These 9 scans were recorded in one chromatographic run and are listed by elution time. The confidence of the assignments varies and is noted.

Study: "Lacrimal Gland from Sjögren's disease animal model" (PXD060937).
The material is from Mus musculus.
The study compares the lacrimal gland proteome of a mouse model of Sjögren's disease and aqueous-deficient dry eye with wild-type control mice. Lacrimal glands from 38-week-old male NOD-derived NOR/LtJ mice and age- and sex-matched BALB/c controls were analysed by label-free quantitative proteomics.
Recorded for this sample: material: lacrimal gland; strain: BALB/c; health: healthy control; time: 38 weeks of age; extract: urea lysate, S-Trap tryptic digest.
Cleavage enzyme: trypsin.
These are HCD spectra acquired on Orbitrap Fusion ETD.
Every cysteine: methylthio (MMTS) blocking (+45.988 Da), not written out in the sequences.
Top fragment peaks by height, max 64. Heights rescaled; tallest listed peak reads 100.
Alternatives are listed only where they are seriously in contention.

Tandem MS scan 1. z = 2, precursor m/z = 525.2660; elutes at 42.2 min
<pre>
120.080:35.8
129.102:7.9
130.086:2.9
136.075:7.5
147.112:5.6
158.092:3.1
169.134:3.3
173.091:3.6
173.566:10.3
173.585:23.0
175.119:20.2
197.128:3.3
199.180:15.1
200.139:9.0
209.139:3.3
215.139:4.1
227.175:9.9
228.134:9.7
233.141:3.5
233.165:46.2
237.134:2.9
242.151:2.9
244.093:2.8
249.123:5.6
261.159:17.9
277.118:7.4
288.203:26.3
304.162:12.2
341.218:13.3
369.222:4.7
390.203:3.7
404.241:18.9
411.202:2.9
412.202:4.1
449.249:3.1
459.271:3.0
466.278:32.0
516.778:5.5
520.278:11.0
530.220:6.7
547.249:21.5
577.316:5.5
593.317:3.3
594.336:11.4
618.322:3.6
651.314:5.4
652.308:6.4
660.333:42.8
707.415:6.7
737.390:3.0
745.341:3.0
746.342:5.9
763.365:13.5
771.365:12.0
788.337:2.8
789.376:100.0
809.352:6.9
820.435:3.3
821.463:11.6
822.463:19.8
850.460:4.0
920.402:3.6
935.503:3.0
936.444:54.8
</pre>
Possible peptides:
1) IFEINEER (99%)
Modified residues: none
Formula: C46H72N12O16
Monoisotopic mass: 1048.5189 Da
Observed mass: 1048.517 Da
Ions assigned:
120.080: imm(F)
158.092: y(1)-NH3+
175.119: y(1)+
200.139: internal-IN-CO
228.134: internal-IN
233.165: a(2)+
244.093: internal-NE
249.123: internal-FE-CO
261.159: b(2)+
277.118: internal-FE
304.162: y(2)+
390.203: b(3)+
530.220: y(4)-NH3+
547.249: y(4)+
660.333: y(5)+
771.365: y(6)-H2O+
789.376: y(6)+
936.444: y(7)+

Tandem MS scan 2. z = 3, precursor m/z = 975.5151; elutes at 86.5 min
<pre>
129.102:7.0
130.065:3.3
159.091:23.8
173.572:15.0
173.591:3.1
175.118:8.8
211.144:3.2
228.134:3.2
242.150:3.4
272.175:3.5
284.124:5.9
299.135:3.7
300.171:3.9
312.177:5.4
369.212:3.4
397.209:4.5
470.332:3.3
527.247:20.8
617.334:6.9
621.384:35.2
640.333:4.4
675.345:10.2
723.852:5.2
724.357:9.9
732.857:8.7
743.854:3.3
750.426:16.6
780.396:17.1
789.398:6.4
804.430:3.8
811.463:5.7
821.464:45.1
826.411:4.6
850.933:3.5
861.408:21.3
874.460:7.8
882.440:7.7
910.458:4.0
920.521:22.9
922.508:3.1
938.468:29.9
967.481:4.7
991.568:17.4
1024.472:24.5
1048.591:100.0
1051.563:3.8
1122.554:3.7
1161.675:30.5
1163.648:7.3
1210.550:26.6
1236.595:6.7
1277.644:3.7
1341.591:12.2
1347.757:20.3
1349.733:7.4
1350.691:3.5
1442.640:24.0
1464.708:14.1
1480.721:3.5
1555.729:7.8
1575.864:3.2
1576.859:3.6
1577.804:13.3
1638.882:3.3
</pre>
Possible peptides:
1) KLM[+15.9949]DLYGTPSNIDIWLGAVAEPLVHR (99%)
Modified residues: oxidation on M3
Formula: C133H210N34O38S
Monoisotopic mass: 2923.5266 Da
Observed mass: 2923.523 Da
Ions assigned:
159.091: imm(W)
175.118: y(1)+
211.144: internal-PL
228.134: internal-NI
242.150: internal-LGA
272.175: internal-IW-CO
299.135: internal-PSN
300.171: internal-IW
312.177: y(2)+
527.247: internal-PSNID
617.334: b(5)+
621.384: y(5)+
640.333: internal-PSNIDI
675.345: b(12)++
723.852: b(13)-H2O++
732.857: b(13)++
750.426: y(6)+
780.396: b(6)+
789.398: b(14)++
804.430: y(7)-NH3+
821.464: y(7)+
882.440: b(15)++
938.468: b(8)+
991.568: y(9)+
1048.591: y(10)+
1122.554: b(10)+
1161.675: y(11)+
1236.595: b(11)+
1347.757: y(12)+
1464.708: b(13)+
1575.864: y(14)+
1576.859: y(14)+ isotope
1577.804: b(14)+
Likely co-fragmented peptide: GPELLTM[+15.9949]WFGESEANVR, 2+, precursor 976.46. Ions: b(3)+ 284.124, b(4)+ 397.209, y(8)+ 861.408, y(11)+ 1341.591, y(12)+ 1442.640, y(13)+ 1555.729

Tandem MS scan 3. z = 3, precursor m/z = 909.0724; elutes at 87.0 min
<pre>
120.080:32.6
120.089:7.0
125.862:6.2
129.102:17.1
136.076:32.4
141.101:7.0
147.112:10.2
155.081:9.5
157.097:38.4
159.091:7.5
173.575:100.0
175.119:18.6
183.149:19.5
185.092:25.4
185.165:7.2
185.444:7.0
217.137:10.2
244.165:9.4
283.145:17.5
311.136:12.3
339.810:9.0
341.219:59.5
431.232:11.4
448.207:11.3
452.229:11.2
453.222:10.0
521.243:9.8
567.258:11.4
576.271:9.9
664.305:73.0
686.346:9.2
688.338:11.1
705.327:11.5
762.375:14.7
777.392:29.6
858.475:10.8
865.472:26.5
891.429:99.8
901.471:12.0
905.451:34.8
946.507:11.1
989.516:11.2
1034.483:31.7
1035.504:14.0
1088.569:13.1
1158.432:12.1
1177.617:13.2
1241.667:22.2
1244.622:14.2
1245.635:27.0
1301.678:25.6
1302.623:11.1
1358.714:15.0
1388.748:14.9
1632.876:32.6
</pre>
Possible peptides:
1) YFYDQCPAVAGYGPIEQLPDYNR (90%)
Modified residues: only the fixed ones
Formula: C124H173N29O37S2
Monoisotopic mass: 2724.1989 Da
Observed mass: 2724.195 Da
Ions assigned:
120.080: imm(F)
136.076: imm(Y)
175.119: y(1)+
283.145: a(2)+
311.136: b(2)+
431.232: internal-YGPI
452.229: y(3)+
453.222: y(7)++
567.258: y(4)+
664.305: y(5)+
777.392: y(6)+
905.451: y(7)+
1034.483: y(8)+
1244.622: y(10)+

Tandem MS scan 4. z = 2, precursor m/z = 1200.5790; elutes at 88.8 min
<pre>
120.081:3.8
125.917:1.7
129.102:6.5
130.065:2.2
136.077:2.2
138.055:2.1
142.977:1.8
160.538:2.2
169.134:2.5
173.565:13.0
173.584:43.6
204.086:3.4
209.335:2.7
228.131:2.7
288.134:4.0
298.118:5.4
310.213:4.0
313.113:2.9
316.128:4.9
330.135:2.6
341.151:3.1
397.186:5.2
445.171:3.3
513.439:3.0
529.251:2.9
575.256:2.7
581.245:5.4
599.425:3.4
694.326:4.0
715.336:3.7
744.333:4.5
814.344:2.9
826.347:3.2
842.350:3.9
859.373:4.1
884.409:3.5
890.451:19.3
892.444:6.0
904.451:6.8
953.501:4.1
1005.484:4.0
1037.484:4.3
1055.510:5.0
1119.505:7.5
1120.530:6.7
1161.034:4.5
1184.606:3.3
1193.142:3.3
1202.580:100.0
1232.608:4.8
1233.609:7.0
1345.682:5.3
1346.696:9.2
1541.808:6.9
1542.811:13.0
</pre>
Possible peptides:
1) EWVDQNSPVLLNDPVLCDVAK (90%)
Modified residues: only the fixed ones
Formula: C105H166N26O34S2
Monoisotopic mass: 2399.1501 Da
Observed mass: 2399.143 Da
Ions assigned:
129.102: y(1)-H2O+
288.134: a(2)+
298.118: b(2)-H2O+
310.213: internal-PVL
316.128: b(2)+
397.186: b(3)-H2O+
445.171: internal-DQNS
581.245: y(5)+
694.326: y(6)+
859.373: b(7)+
890.451: y(8)+
1005.484: y(9)+
1037.484: b(9)-H2O+
1119.505: y(10)+
1232.608: y(11)+
1233.609: y(11)+ isotope
1345.682: y(12)+
1541.808: y(14)+

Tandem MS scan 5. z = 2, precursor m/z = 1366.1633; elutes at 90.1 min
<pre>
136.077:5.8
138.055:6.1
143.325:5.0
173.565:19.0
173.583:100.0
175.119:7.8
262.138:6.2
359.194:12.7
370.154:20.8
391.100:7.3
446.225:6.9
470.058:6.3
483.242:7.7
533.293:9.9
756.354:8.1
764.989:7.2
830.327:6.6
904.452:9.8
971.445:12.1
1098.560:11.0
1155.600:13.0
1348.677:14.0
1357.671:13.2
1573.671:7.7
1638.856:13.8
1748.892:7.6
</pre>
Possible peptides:
1) MTHIGETTLTGSALTFVSQYFSPDK (90%)
Modified residues: none
Formula: C122H187N29O40S
Monoisotopic mass: 2730.3211 Da
Observed mass: 2730.312 Da
Ions assigned:
136.077: imm(Y)
262.138: y(2)+
359.194: y(3)+
370.154: b(3)+
446.225: y(4)+
483.242: b(4)+
756.354: y(6)+
971.445: y(8)+
1357.671: parent-NH3++

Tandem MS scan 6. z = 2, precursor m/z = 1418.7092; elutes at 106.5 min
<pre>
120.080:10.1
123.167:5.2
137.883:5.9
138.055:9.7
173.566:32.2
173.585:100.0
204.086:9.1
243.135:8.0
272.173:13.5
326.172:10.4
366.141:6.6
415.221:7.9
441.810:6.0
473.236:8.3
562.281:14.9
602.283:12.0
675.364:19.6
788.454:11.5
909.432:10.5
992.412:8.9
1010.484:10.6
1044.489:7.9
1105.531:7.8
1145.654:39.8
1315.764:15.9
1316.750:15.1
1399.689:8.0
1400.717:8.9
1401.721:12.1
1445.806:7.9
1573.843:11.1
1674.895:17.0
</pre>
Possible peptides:
1) EITFENGEELTEEGLPFLILFHMK (90%)
Modified residues: none
Formula: C131H198N28O40S
Monoisotopic mass: 2835.4041 Da
Observed mass: 2835.404 Da
Ions assigned:
120.080: imm(F)
243.135: b(2)+
326.172: b(3)-H2O+
473.236: b(4)-H2O+
562.281: y(4)+
602.283: b(5)-H2O+
675.364: y(5)+
788.454: y(6)+
1145.654: y(9)+
1315.764: y(11)+
1573.843: y(13)+
1674.895: y(14)+

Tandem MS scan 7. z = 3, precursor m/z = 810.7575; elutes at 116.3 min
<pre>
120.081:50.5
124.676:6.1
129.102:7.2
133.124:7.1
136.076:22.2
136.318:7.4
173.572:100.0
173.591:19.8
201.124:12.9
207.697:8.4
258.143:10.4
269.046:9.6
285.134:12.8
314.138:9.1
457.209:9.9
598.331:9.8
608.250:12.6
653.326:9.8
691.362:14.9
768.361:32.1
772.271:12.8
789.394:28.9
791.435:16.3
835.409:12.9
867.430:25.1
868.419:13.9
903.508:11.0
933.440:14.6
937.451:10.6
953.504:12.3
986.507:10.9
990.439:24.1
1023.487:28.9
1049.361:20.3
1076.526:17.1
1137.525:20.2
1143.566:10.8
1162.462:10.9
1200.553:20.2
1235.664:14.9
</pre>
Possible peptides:
1) AQNIGLENLLEVITSTVEETEK (60%)
2) another sequence or form (40%)
Observed mass: 2429.251 Da
Ions assigned:
129.102: y(1)-H2O+
258.143: y(2)-H2O+
835.409: y(7)+
953.504: b(9)+
1023.487: y(9)+

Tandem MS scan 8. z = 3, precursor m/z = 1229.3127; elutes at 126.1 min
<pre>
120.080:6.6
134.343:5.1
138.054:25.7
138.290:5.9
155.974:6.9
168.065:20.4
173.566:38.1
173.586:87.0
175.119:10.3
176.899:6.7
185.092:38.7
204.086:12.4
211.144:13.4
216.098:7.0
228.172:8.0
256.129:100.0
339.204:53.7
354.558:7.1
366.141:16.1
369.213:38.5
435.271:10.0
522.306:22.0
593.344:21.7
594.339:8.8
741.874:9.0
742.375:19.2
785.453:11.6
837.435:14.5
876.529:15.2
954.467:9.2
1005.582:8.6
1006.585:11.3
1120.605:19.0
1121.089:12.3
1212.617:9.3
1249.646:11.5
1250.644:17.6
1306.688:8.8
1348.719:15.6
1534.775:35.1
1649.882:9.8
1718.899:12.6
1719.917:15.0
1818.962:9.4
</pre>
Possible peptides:
1) [+42.0106]-AAALPLQPSTTASATTTATAVALGEVEDEGLLASLFR (90%)
Modified residues: acetylation on the N-terminus
Formula: C161H265N41O57
Monoisotopic mass: 3684.9098 Da
Observed mass: 3684.916 Da
Ions assigned:
120.080: imm(F)
175.119: y(1)+
185.092: b(2)+
211.144: internal-LP
256.129: b(3)+
339.204: internal-PLQ
369.213: b(4)+
435.271: y(3)+
522.306: y(4)+
593.344: y(5)+
876.529: y(8)+
1005.582: y(9)+
1120.605: y(10)+
1249.646: y(11)+
1250.644: y(11)+ isotope
1348.719: y(12)+
1534.775: y(14)+
1718.899: y(16)+
1719.917: y(16)+ isotope

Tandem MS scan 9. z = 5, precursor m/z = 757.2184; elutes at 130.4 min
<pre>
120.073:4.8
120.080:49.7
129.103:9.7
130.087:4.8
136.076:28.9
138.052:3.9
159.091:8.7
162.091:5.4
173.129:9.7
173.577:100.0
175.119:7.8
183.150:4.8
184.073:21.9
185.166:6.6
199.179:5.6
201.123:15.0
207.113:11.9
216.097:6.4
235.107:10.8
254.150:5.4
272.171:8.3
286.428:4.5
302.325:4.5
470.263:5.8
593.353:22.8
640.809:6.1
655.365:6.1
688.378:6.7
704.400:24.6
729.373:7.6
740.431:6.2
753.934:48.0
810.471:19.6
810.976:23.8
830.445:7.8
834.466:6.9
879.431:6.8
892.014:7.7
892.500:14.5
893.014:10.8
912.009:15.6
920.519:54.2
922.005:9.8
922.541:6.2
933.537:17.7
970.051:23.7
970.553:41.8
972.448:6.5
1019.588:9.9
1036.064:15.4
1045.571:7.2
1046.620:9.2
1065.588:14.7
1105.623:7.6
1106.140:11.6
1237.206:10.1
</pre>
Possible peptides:
1) FSMGFIDSIIAKYVATVVGYLVVSRPFLDLAHPR (90%)
Modified residues: none
Formula: C179H277N43O45S
Monoisotopic mass: 3781.0429 Da
Observed mass: 3781.056 Da
Ions assigned:
120.080: imm(F)
136.076: imm(Y)
173.129: internal-SI-CO
175.119: y(1)+
201.123: internal-SI
207.113: a(2)+
235.107: b(2)+
272.171: y(2)+
593.353: y(5)+
704.400: y(12)++
753.934: y(13)++
810.471: y(14)++
810.976: y(14)++ isotope
892.014: y(15)++
912.009: y(16)-NH3++
920.519: y(16)++
970.051: y(17)++
970.553: y(17)++ isotope
1019.588: y(18)++
1065.588: y(9)+
1105.623: y(20)++